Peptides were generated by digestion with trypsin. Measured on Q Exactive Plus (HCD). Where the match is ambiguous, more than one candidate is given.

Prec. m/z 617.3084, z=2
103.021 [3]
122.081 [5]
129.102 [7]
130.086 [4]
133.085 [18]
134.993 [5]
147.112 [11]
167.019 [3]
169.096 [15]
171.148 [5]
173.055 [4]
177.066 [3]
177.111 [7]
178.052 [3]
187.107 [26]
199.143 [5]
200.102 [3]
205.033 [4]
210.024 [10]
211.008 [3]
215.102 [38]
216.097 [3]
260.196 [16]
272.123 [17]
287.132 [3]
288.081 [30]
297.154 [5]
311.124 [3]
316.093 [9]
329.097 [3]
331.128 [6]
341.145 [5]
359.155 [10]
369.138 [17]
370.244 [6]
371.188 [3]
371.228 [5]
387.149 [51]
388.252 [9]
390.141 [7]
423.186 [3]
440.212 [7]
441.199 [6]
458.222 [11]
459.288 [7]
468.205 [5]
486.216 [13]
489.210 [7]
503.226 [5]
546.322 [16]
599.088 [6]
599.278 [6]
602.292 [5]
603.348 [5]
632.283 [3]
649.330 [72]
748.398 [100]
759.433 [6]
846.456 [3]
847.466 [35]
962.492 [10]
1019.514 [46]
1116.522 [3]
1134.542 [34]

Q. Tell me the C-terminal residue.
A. Lysine (K).

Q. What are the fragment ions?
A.
147.112: y1 +K
260.196: y2 +L
388.252: y3 +Q
459.288: y4 +A
546.322: y5 +S
649.330: y6 +C
748.398: y7 +V
847.466: y8 +V
962.492: y9 +D
1019.514: y10 +G
1134.542: y11 +D
215.102: b2 +VD
272.123: b3 +G
387.149: b4 +D
486.216: b5 +V
129.102: y1-H2O
130.086: y1-NH3
370.244: y3-H2O
371.228: y3-NH3
1116.522: y11-H2O
369.138: b4-H2O
468.205: b5-H2O
187.107: a2
359.155: a4
458.222: a5
171.148: int(VV-CO)
173.055: int(DG)
199.143: int(VV)
200.102: int(AQ)
287.132: int(SAQ)
288.081: int(DGD)
371.188: int(GDVV)
390.141: int(CSAQ)

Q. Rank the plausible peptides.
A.
1) VDGDVVCSAQLK | secure

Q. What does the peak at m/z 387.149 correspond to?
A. What appears at m/z 387.149 is b4, namely the first 4 residues (VDGD), charge 1+.

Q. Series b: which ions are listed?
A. b2, b3, b4 and b5.

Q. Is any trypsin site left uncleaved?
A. No, none.

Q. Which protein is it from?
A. 3-hydroxyacyl-[acyl-carrier-protein] dehydratase FabZ (fabZ, Q9KPW3), residues 136 to 147.